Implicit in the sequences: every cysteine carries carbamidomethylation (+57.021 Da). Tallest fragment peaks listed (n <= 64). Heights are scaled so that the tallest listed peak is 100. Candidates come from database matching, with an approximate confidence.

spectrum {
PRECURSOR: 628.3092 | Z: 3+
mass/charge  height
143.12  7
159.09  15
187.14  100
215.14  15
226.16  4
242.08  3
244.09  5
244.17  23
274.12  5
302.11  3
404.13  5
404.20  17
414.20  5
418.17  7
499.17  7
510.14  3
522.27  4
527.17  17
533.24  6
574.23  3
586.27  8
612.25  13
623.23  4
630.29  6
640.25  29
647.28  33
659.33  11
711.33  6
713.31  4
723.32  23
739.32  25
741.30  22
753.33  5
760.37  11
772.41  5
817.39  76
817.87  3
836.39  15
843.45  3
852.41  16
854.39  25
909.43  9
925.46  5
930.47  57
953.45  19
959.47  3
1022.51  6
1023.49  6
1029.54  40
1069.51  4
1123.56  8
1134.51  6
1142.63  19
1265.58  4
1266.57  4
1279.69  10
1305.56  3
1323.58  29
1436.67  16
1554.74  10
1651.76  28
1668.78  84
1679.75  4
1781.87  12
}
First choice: TLNCDHLVIGINECPK
Reliability: near certain, 99%
Mods: only the fixed ones | Molecular formula: C79H131N23O26S2 | Monoisotopic mass: 1881.9077 Da | Error: -1.0 ppm | Cleavages seen: 13 of 15 | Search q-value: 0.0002 | Neutral mass: 1881.906 Da | Residues the ladder does not order: C4-D5, P15-K16
Fragment annotation: y2 (244.17) | y3 (404.20) | y4 (533.24) | y5 (647.28) | y6 (760.37) | y7 (817.39) | y8 (930.47) | y9 (1029.54) | y10 (1142.63) | y11 (1279.69) | y13 (1554.74) | y14 (1668.78) | y15 (1781.87) | b2 (215.14) | b6 (741.30) | b7 (854.39) | b8 (953.45) | b10 (1123.56) | y2-H2O (226.16) | y14-NH3 (1651.76) | a2 (187.14) | a6 (713.31) | a8 (925.46) | internal NE (244.09) | internal NEC (404.13) | internal GINE (414.20) | internal NCDH (527.17)

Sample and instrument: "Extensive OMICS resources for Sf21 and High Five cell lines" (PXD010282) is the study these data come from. Organisms in this study: Spodoptera frugiperda and Trichoplusia ni. The sample: strain: High Five; material: cells; extract: tryptic peptides, high pH reversed-phase prefractionated; method: MaxQuant Andromeda peak list, HCD FTMS. Protease: trypsin. The software merged each recognised isotope cluster into one peak at charge 1.